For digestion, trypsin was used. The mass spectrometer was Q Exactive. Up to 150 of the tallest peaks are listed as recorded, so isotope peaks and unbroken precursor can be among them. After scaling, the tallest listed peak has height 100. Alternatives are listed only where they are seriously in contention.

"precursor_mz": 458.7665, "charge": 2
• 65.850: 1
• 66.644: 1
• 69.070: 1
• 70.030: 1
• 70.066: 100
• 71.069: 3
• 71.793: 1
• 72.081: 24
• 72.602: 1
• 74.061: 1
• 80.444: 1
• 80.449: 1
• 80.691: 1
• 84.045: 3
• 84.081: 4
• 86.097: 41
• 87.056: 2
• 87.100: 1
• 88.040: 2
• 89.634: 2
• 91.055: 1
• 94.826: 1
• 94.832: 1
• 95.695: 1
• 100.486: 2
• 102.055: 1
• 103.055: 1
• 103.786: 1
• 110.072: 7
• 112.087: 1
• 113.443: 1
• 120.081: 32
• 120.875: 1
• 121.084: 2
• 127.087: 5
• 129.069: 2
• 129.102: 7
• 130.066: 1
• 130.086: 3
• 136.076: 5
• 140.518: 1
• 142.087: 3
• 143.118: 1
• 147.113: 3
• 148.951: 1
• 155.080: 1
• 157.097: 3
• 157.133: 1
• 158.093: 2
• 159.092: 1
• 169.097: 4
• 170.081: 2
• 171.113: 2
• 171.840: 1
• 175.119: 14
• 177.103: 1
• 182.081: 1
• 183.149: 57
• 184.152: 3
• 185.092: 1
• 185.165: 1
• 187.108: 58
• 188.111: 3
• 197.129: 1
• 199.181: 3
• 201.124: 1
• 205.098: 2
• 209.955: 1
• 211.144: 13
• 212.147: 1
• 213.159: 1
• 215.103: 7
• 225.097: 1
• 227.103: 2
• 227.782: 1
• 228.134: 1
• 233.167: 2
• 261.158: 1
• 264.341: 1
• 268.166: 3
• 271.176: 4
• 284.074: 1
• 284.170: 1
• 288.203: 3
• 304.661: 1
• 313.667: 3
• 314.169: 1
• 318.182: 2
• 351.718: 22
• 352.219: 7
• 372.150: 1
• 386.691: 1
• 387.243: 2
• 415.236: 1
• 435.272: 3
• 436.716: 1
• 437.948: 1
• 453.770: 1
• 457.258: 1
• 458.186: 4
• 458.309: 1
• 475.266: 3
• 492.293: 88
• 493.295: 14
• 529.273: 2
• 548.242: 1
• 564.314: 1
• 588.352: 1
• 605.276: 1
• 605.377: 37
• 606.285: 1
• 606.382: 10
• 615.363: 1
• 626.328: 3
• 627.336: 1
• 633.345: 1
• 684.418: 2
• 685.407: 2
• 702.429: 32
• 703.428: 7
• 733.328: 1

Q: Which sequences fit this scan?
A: DVPIGFLR (confident)

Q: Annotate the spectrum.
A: 70.066 imm(P); 71.069 imm(P) isotope; 72.081 imm(V); 86.097 imm(L/I); 87.100 imm(L/I) isotope; 88.040 a1; 112.087 imm(R-NH3); 120.081 imm(F); 121.084 imm(F) isotope; 143.118 internal-IG-CO; 158.093 y1-NH3; 171.113 internal-IG; 175.119 y1; 177.103 internal-GF-CO; 183.149 internal-PI-CO; 184.152 internal-PI-CO isotope; 187.108 a2; 188.111 a2 isotope; 197.129 internal-VP; 205.098 internal-GF; 211.144 internal-PI; 212.147 internal-PI isotope; 215.103 b2; 233.167 internal-FL-CO; 261.158 internal-FL; 268.166 internal-PIG; 271.176 y2-NH3; 288.203 y2; 318.182 internal-IGF; 351.718 y6 2+; 352.219 y6 2+ isotope; 415.236 internal-PIGF; 435.272 y3; 475.266 y4-NH3; 492.293 y4; 493.295 y4 isotope; 588.352 y5-NH3; 605.377 y5; 606.382 y5 isotope; 685.407 y6-NH3; 702.429 y6; 703.428 y6 isotope

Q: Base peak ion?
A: m/z 70.066 is due to imm(P), that is, the immonium ion of proline.

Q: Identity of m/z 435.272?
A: The peak at m/z 435.272 belongs to y3, i.e. the last 3 residues (FLR), charge 1+.